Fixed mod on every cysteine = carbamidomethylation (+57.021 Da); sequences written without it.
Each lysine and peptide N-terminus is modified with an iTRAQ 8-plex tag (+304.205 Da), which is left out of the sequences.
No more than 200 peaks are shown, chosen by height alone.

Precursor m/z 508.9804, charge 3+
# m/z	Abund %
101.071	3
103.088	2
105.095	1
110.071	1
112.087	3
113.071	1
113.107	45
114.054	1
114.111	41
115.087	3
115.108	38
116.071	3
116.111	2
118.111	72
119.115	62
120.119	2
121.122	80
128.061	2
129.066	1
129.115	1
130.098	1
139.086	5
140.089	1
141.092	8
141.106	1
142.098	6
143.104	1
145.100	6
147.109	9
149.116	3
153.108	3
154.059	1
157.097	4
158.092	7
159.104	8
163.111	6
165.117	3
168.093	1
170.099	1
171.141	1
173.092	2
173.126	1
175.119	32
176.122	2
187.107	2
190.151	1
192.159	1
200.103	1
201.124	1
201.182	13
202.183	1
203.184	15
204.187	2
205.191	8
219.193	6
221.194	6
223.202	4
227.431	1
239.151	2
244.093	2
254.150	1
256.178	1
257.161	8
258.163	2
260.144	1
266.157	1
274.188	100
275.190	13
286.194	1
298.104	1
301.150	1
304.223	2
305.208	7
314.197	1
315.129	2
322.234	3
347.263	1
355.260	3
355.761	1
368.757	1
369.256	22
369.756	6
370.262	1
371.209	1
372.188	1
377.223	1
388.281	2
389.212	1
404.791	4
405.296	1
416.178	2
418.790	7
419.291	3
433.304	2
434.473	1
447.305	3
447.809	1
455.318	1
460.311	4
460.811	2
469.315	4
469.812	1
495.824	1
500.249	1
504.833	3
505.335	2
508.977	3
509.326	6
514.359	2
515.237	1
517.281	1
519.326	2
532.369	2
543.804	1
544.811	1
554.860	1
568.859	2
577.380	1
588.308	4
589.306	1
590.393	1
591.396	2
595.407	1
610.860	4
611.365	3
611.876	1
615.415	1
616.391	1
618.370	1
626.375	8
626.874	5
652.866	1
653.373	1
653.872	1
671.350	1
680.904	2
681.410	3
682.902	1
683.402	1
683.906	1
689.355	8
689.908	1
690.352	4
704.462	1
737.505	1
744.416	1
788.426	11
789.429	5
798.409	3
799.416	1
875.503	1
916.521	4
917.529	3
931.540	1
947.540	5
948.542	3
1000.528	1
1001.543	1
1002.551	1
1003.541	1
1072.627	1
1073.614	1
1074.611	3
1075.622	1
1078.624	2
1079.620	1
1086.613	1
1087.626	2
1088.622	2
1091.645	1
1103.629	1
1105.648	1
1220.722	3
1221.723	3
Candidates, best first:
* KVTAQDVR: near certain, 99%
Modified residues: only the fixed ones; Formula: C52[13C]14H117N19[15N]2O19; Precursor mass error: -3.4 ppm; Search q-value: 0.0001; Source protein: Moesin (MSN, A0A452EEE2); Residues the ladder does not order: none
Fragment annotation: 101.07 -> Q immonium, 112.09 -> R-NH3 immonium, 113.11 -> reporter, 114.11 -> reporter, 115.11 -> reporter, 116.11 -> reporter, 118.11 -> reporter, 119.12 -> reporter, 120.12 -> reporter, 121.12 -> reporter, 158.09 -> y1-NH3+, 173.09 -> int(TA), 173.13 -> int(VT-CO), 175.12 -> y1+, 176.12 -> y1+ iso1, 200.10 -> int(AQ), 201.12 -> int(VT), 244.09 -> int(QD), 257.16 -> y2-NH3+, 258.16 -> y2-NH3+ iso1, 274.19 -> y2+, 275.19 -> y2+ iso1, 301.15 -> int(TAQ), 315.13 -> int(AQD), 369.26 -> b1++, 369.76 -> b1++ iso1, 370.26 -> b1++ iso2, 371.21 -> y3-H2O+, 372.19 -> y3-NH3+, 389.21 -> y3+, 416.18 -> int(TAQD), 418.79 -> b2++, 419.29 -> b2++ iso1, 460.31 -> b3-H2O++, 460.81 -> b3-H2O++ iso1, 469.32 -> b3++, 469.81 -> b3++ iso1, 495.82 -> b4-H2O++, 500.25 -> y4-NH3+, 504.83 -> b4++, 505.34 -> b4++ iso1, 508.98 -> prec+++, 517.28 -> y4+, 568.86 -> b5++, 588.31 -> y5+, 589.31 -> y5+ iso1, 626.38 -> b6++, 626.87 -> b6++ iso1, 671.35 -> y6-H2O+, 689.36 -> y6+, 690.35 -> y6+ iso1, 737.51 -> b1+, 788.43 -> y7+, 789.43 -> y7+ iso1

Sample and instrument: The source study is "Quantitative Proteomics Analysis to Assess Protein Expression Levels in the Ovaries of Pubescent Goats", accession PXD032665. The sample derives from Capra hircus. The proteins had been digested by trypsin. Tandem mass spectra were obtained on Q Exactive HF.